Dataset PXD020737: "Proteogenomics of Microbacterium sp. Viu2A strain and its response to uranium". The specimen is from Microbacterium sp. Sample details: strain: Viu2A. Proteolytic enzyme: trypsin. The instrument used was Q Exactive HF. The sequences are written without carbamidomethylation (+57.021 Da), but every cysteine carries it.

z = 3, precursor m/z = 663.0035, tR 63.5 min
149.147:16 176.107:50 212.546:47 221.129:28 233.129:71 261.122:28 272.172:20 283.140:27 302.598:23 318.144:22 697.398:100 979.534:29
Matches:
1) YGPYLEVADPANPEAKPR: 60%
Precursor neutral mass: 1985.989 Da
Peak annotations:
y2+: 272.172
y6+: 697.398
y9+: 979.534
b3+: 318.144
internal PAN: 283.140